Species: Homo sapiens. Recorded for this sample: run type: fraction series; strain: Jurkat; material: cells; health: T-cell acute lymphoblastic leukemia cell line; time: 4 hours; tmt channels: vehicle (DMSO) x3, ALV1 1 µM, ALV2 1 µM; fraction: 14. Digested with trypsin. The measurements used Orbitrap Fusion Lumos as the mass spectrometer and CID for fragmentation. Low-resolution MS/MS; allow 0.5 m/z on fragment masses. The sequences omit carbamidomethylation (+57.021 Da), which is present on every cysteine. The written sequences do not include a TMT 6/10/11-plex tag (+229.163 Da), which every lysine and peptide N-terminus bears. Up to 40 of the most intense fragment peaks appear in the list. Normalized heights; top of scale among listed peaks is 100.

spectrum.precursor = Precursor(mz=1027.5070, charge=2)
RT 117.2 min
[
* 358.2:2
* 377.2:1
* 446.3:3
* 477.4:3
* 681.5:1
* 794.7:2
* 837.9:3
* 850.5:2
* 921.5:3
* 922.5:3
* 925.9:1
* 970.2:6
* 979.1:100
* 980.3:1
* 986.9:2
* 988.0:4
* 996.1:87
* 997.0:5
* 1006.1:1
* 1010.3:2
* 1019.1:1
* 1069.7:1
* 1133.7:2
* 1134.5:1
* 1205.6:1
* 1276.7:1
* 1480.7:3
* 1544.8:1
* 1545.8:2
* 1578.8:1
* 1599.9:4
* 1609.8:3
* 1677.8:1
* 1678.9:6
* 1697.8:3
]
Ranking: {"M(ox)PTQSEVDNVFDTGLR": "60%"}
Neutral mass: 2052.999 Da
Annotated peaks: y8 921.5; b8 1133.7; b8 iso1 1134.5